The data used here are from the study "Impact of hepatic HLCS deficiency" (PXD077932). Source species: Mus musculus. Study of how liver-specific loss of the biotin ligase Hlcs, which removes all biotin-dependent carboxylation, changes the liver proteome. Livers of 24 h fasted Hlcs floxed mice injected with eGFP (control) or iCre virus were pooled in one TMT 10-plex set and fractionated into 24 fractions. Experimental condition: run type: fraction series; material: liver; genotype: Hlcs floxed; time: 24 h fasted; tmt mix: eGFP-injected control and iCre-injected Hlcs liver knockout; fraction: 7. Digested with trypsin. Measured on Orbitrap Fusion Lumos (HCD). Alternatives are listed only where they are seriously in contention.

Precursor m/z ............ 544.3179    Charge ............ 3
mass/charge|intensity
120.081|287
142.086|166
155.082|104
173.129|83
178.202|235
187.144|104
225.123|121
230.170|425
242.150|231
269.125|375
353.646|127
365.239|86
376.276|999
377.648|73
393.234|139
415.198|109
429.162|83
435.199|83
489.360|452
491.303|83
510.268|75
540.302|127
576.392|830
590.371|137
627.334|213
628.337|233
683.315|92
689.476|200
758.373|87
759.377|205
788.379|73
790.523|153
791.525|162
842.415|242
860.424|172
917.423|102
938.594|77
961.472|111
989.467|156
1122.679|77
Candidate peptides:
  IQPGNPSFTLSLK[TMT6plex] - 0.99
PTMs: a TMT 6/10/11-plex tag on K13
Monoisotopic mass: 1629.9293 Da
Precursor error: +1.6 ppm
From protein: AP-1 complex subunit beta-1 (Ap1b1, O35643)
Organism: Mus musculus
Residues whose order the peaks leave open: I1-Q2, P3-N5, P6-F8
Ions assigned: y1 376.28, y3 576.39, y2 489.36, whole tag 230.17, internal PGN 269.13, imm(F) 120.08, b2 242.15, y4 689.48, y5 790.52, b2-NH3 225.12, internal PG 155.08, b5 510.27